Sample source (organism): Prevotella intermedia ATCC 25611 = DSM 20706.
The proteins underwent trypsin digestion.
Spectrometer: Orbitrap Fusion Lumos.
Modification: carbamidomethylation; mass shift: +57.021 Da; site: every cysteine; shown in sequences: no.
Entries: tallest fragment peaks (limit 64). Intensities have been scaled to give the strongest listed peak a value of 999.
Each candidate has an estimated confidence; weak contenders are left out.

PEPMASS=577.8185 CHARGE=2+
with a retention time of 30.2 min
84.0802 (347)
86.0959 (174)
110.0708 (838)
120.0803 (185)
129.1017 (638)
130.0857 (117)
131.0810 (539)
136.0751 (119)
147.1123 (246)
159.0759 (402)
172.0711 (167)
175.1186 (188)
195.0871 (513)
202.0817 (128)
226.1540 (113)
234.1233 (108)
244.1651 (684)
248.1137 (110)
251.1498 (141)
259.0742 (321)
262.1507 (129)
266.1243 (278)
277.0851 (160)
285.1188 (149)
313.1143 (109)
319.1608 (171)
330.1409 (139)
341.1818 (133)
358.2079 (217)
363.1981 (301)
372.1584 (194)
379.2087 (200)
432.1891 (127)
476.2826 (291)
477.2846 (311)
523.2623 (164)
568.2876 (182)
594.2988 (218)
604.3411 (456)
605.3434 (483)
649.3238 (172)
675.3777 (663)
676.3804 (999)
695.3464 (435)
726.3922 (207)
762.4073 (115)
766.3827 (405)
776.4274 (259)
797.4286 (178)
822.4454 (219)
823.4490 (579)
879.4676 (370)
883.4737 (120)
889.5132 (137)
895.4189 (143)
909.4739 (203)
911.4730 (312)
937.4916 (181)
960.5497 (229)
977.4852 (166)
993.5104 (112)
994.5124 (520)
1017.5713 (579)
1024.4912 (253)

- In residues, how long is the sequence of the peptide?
  Its length is 11 residues.

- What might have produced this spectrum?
  HGAISFLANPK (0.99)

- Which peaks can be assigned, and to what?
  110.0708 = H immonium; 244.1651 = y2; 129.1017 = y1-H2O; 1017.5713 = y10; 195.0871 = b2; 84.0802 = K-NH3 immonium; 911.4730 = b9; 266.1243 = b3; 776.4274 = y7; 147.1123 = y1; 960.5497 = y9; 358.2079 = y3; 726.3922 = b7; 379.2087 = b4; 120.0803 = F immonium; 797.4286 = b8; 86.0959 = L/I immonium; 889.5132 = y8; 341.1818 = y3-NH3; 883.4737 = a9; 130.0857 = y1-NH3; 226.1540 = y2-H2O; 248.1137 = b3-H2O
Probable second peptide in the scan: SAGNFAQLTSR/2 at m/z 576.29, with 159.0759 = b2; 175.1186 = y1; 262.1507 = y2; 330.1409 = b4; 363.1981 = y3; 476.2826 = y4; 604.3411 = y5; 675.3777 = y6; 822.4454 = y7; 993.5104 = y9